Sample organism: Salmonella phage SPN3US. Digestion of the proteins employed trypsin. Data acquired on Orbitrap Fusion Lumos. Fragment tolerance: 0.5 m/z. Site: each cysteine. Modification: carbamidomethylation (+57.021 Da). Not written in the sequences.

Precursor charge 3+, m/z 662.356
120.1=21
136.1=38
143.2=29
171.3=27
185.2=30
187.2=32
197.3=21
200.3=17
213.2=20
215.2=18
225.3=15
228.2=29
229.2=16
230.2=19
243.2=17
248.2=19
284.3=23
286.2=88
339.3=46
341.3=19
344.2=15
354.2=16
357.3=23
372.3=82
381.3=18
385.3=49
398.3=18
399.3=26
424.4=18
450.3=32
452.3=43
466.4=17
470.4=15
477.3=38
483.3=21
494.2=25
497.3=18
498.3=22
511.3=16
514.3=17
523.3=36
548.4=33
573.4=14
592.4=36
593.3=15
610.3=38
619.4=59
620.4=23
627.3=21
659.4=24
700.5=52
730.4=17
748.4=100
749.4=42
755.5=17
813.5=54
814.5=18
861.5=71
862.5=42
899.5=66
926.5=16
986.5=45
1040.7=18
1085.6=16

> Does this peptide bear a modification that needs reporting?
No, there is none to report.

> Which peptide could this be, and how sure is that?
{"ADVVLGLDNNLLEAATQTK": "confident"}

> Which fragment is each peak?
187.2 is b2, 230.2 is y2-H2O, 248.2 is y2, 286.2 is b3, 357.3 is a4, 385.3 is b4, 470.4 is a5, 477.3 is y4, 497.3 is b10-H2O(2+), 498.3 is b5, 548.4 is y5, 610.3 is b12-H2O(2+), 619.4 is y6, 620.4 is y6+i, 659.4 is y12(2+), 730.4 is y7-H2O, 748.4 is y7, 749.4 is y7+i, 861.5 is y8, 862.5 is y8+i